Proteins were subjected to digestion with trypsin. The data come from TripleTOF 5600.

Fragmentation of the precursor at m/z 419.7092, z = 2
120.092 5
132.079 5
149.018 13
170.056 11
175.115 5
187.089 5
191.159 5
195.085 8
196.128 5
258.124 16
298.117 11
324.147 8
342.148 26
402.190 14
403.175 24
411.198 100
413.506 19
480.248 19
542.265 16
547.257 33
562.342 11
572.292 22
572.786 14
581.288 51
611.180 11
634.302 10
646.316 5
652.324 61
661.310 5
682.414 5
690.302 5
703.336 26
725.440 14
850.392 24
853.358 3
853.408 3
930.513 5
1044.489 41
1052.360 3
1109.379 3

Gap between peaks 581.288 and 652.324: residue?
Between the peaks lies a gap of 71.036, matching alanine (A), for which the residue mass is 71.037.

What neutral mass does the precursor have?
Computed: 837.404 Da. Method: (m/z − 1.00728) × 2.

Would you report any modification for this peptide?
No, none.

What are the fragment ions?
y(4) (480.248), y(5) (581.288), y(6) (652.324), b(2) (258.124), precursor-NH3++ (411.198)

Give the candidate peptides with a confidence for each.
WATFGEK
Estimated probability: 95%

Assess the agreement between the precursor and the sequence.
theoretical_mz=419.7083; error=+2.1 ppm.

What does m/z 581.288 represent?
The peak at m/z 581.288 is y(5): the last 5 residues (TFGEK), charge 1+.

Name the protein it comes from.
Zymogen granule protein 16B (ZG16B, A0A4X1VVM5), residues 108 to 114 (other genes whose proteins hold it: 1).

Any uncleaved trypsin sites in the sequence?
None were missed.